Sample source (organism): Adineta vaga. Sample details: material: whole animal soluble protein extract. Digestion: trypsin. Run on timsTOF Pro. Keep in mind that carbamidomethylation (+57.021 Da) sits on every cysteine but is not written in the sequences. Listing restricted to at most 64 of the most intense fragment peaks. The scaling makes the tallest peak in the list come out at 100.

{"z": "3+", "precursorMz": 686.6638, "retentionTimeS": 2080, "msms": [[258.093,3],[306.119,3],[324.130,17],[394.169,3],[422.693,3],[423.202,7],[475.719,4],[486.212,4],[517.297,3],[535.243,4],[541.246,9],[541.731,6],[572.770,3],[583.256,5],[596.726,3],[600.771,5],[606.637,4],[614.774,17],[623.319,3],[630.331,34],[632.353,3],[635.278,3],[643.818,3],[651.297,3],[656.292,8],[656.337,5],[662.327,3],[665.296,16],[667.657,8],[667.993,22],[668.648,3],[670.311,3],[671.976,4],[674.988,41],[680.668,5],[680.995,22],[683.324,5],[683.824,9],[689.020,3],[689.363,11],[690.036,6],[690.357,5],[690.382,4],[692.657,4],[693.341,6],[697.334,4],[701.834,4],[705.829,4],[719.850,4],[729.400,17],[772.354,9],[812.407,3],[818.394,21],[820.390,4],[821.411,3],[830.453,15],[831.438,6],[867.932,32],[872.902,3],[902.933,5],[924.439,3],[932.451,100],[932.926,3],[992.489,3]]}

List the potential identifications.
1. GHEVNRPCMFTVNVNGAR, probability 99%

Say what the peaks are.
int(PC) = 258.093 | b3-H2O = 306.119 | b3 = 324.130 | b4 = 423.202 | b8^2+ = 475.719 | b9^2+ = 541.246 | b10^2+ = 614.774 | y6 = 630.331 | b11-H2O^2+ = 656.292 | b11^2+ = 665.296 | y17^3+ = 667.657 | precursor-H2O^3+ = 680.668 | precursor-NH3^3+ = 680.995 | y12^2+ = 683.324 | b6 = 693.341 | b12-H2O^2+ = 705.829 | y7 = 729.400 | y14^2+ = 818.394 | y8 = 830.453 | y15^2+ = 867.932 | y16^2+ = 932.451